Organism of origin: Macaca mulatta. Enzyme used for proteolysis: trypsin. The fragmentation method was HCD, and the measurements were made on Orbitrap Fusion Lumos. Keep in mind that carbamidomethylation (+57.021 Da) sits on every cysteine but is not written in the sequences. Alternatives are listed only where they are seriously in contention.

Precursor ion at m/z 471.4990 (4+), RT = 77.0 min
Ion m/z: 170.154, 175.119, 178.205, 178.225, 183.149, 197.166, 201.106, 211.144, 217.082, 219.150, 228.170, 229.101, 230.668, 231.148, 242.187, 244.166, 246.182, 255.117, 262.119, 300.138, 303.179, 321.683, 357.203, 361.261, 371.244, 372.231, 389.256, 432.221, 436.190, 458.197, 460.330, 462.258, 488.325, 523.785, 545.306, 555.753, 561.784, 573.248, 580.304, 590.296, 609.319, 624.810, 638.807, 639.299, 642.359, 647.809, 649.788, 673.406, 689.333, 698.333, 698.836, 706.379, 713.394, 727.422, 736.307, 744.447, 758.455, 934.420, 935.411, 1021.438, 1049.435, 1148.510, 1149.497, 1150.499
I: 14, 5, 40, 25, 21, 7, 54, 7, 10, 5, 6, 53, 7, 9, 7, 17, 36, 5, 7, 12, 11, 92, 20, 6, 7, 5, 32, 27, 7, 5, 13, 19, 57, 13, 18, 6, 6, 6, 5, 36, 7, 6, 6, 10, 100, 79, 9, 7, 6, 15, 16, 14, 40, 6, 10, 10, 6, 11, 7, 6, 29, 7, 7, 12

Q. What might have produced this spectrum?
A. KLFVTN(deam)GERMPFSEVK
Certainty: secure, 99%

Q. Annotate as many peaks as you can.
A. 246.182 [y_2] | 462.258 [y_4] | 609.319 [y_5] | 706.379 [y_6] | 561.784 [y_9^2] | 590.296 [y_10^2] | 647.809 [y_11^2] | 698.333 [y_12^2] | 242.187 [b_2] | 389.256 [b_3] | 488.325 [b_4] | 523.785 [b_9^2] | 228.170 [y_2-H2O] | 638.807 [y_11-H2O^2] | 639.299 [y_11-NH3^2] | 689.333 [y_12-H2O^2] | 371.244 [b_3-H2O] | 372.231 [b_3-NH3] | 580.304 [b_10-H2O^2] | 361.261 [a_3] | 460.330 [a_4] | 458.197 [internal N(deam)GER] | 698.836 [y_12^2 isotope]

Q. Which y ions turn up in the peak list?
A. y2, y4, y5, y6, y9, y10, y11 and y12.

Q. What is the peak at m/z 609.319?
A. The ion observed at m/z 609.319 is y_5. It represents the last 5 residues (FSEVK), charge 1+.